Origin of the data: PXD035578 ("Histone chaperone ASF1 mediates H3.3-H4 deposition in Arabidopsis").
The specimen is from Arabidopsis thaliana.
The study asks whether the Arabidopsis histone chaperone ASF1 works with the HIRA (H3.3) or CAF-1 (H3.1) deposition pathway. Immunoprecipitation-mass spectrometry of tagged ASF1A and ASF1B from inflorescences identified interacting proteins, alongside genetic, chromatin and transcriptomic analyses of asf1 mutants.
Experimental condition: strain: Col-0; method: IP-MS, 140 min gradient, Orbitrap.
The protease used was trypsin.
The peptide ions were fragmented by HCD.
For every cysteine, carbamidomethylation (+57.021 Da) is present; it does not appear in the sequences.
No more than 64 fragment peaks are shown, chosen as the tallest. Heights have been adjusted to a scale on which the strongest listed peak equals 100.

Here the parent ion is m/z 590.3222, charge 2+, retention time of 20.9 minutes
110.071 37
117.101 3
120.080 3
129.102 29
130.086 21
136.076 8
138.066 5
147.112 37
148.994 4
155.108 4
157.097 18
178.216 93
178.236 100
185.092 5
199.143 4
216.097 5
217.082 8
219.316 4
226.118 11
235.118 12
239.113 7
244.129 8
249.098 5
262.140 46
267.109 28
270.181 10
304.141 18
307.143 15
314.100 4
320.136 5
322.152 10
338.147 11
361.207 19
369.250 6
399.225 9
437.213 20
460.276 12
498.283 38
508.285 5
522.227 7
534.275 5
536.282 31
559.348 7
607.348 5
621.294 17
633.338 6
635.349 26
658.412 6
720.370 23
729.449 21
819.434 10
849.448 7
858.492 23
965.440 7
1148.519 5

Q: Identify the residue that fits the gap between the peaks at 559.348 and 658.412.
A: The interval measures 99.064 and matches valine (V), residue mass 99.068.

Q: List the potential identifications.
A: SPHEAVVVVDK - 99%

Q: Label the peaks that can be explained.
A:
147.11  y(1)
262.14  y(2)
361.21  y(3)
460.28  y(4)
559.35  y(5)
658.41  y(6)
729.45  y(7)
858.49  y(8)
498.28  y(9)++
185.09  b(2)
322.15  b(3)
522.23  b(5)
621.29  b(6)
720.37  b(7)
819.43  b(8)
129.10  y(1)-H2O
130.09  y(1)-NH3
244.13  y(2)-H2O
304.14  b(3)-H2O
157.10  a(2)
199.14  int(VV)
235.12  int(PH)
239.11  int(HE-CO)
249.10  int(HE-H2O)
267.11  int(HE)
270.18  int(AVV)
320.14  int(HEA-H2O)
338.15  int(HEA)
369.25  int(AVVV)
399.23  int(EAVV)
437.21  int(HEAV)
633.34  int(PHEAVV)
110.07  Imm-H

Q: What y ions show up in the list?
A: y1, y2, y3, y4, y5, y6, y7, y8 and y9.

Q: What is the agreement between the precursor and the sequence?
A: With a calculated m/z of 590.3220, the error comes to +0.3 ppm.

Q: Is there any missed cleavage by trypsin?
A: No site was missed.